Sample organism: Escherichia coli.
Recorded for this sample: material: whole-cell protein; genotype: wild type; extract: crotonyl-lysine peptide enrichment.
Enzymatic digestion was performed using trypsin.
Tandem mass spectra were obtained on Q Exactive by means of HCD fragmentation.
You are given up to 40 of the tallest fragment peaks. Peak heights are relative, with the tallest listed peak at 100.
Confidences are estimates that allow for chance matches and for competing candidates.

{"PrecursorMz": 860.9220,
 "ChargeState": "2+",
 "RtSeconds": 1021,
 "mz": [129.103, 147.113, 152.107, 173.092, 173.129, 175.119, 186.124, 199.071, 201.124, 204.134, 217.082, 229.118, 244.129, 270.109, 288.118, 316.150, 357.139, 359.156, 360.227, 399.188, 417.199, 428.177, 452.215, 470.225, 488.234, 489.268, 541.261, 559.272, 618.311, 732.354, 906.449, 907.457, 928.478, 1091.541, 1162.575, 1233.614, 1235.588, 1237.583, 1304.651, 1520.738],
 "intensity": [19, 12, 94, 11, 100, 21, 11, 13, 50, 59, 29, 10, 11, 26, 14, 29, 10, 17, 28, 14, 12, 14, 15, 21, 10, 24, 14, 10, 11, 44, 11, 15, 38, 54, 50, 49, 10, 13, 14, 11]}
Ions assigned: {"147.113": "y1", "204.134": "y2", "360.227": "y4", "489.268": "y5", "618.311": "y6", "732.354": "y7", "928.478": "y8", "1091.541": "y9", "1162.575": "y10", "1233.614": "y11", "1304.651": "y12", "1520.738": "y14", "201.124": "b2", "316.150": "b3", "417.199": "b4", "488.234": "b5", "559.272": "b6", "129.103": "y1-H2O", "186.124": "y2-H2O", "399.188": "b4-H2O", "470.225": "b5-H2O", "541.261": "b6-H2O", "173.129": "a2", "173.092": "internal TA", "199.071": "internal DT-H2O", "217.082": "internal DT", "229.118": "internal ID", "244.129": "internal TAA", "270.109": "internal DTA-H2O", "288.118": "internal DTA", "359.156": "internal DTAA"}
Possible peptides:
#1 SIDTAAAYK(cr)NEEGVGK: 0.99
Share of listed intensity explained: 80%; Cleavages seen: 13 of 15; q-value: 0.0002; Protein match: Methylglyoxal reductase DkgA (dkgA, Q46857); Protein positions: 44-59; Measured neutral mass: 1719.829 Da; Order taken from the database: S1-I2, G13-V14